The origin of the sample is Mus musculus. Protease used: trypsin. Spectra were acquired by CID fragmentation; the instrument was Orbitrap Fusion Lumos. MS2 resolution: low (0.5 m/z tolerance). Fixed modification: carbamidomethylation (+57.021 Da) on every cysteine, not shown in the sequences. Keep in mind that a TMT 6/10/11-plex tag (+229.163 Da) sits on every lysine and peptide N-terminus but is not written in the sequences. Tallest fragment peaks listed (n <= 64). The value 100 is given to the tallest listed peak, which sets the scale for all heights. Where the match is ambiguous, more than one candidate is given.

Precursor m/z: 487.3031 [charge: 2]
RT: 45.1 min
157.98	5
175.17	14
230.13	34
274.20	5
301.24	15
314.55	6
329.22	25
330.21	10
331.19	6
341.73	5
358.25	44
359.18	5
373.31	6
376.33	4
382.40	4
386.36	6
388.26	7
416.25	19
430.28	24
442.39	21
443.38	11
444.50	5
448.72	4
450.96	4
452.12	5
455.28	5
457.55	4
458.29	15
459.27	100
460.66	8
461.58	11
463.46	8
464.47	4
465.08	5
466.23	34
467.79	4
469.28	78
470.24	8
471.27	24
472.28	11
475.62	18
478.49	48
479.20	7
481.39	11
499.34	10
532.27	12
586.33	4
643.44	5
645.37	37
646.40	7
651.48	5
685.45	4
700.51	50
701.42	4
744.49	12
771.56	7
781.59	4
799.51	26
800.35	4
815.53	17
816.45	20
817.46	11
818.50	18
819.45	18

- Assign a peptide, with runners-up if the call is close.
  - VLGSNVR, probability 99%

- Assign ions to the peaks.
  175.17,y1
274.20,y2
301.24,a1
329.22,b1
388.26,y3
442.39,b2
458.29,y4-NH3
471.27,a3
478.49,prec-H2O(2+)
481.39,b3-H2O
499.34,b3
532.27,y5
586.33,b4
645.37,y6
646.40,y6 M+1
700.51,b5
701.42,b5 M+1
771.56,a6
781.59,b6-H2O
799.51,b6
800.35,b6 M+1

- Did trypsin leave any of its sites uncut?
  None present.

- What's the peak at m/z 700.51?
  You are looking at b5 at m/z 700.51, which corresponds to the first 5 residues (VLGSN), charge 1+.

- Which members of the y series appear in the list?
  y1, y2, y3, y5 and y6.